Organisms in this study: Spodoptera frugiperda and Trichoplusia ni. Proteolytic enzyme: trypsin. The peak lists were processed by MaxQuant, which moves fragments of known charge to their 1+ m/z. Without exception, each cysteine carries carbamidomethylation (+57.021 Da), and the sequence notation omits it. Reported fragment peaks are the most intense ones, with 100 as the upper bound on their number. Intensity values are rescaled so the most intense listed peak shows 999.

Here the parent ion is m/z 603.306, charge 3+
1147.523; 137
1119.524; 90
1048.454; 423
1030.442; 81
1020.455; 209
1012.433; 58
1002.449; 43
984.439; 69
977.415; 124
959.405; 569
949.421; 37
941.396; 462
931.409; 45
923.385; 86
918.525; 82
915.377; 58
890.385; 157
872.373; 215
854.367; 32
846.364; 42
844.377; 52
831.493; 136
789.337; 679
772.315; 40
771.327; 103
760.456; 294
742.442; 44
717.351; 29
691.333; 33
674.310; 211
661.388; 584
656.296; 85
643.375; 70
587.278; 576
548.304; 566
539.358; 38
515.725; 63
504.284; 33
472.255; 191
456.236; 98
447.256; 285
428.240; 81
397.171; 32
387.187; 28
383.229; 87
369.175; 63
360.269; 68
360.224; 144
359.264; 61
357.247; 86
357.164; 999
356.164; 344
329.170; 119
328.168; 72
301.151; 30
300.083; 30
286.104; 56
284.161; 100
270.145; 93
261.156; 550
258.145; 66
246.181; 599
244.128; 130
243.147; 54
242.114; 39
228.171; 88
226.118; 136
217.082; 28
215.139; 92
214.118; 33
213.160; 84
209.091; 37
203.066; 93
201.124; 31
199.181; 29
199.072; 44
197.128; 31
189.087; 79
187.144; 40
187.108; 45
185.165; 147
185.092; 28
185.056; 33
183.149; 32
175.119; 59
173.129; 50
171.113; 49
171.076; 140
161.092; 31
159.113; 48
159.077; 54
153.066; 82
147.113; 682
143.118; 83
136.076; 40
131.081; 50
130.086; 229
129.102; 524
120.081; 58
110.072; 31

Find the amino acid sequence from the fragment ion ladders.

The precursor ion (m/z 603.306, charge 3+) has a neutral mass of 1806.896 Da.

y ions read from the C-terminal end; the starting point is water plus a proton (19.018):
y1 147.113: +128.095 = K
y2 261.156: +114.043 = N
y3 360.224: +99.068 = V
y4 447.256: +87.032 = S
y5 548.304: +101.048 = T
y6 661.388: +113.084 = L/I
y7 760.456: +99.068 = V
y8 831.493: +71.037 = A
y9 918.525: +87.032 = S
MH+ exceeds the last y ion by 889.38, corresponding to an open gap

b series, N-terminal end first, starting from the mass of a proton (1.007):
b? 472.255: +471.248 = an open gap
b? 587.278: +115.023 = D
b? 674.310: +87.032 = S
b? 789.337: +115.027 = D
b? 890.385: +101.048 = T
b? 977.415: +87.030 = S
b? 1048.454: +71.039 = A
b? 1147.523: +99.069 = V

That gives [gap 471.248]DSDTSAVLTSVNK; these steps do not settle the rest. L is written for L/I.

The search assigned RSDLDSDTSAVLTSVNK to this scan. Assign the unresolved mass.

RSDL weighs 471.244, for the gap of 471.248.
The whole peptide comes to 1806.896 Da, against 1806.896 measured.

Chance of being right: 99%
Peak assignments: y1 at 147.11, y2 at 261.16, y2(2+) at 131.08, y3 at 360.22, y4 at 447.26, y5 at 548.30, y6 at 661.39, y7 at 760.46, y8 at 831.49, y9 at 918.53, b4 at 472.26, b5 at 587.28, b6 at 674.31, b7 at 789.34, b8 at 890.39, b9 at 977.42, b10 at 1048.45, b11 at 1147.52, y1-H2O at 129.10, y1-NH3 at 130.09, y2-H2O at 243.15, y2-NH3 at 244.13, y6-H2O at 643.38, y7-H2O at 742.44, b6-H2O at 656.30, b7-H2O at 771.33, b7-NH3 at 772.32, b8-H2O at 872.37, b9-H2O at 959.41, b10-H2O at 1030.44, b10-H2O(2+) at 515.73, a9 at 949.42, a10 at 1020.46, a11 at 1119.52, int AV-CO at 143.12, int SA at 159.08, int SV-CO at 159.11, int TS-CO at 161.09, int TS-H2O at 171.08, int AV at 171.11, int SD-H2O at 185.06, int VL-CO at 185.17, int SV at 187.11, int LT-CO at 187.14, int TS at 189.09, int LT-H2O at 197.13, int DT-H2O at 199.07, int SD at 203.07, int VL at 213.16, int VN at 214.12, int LT at 215.14, int DT at 217.08, int SAV at 258.15, int SVN at 301.15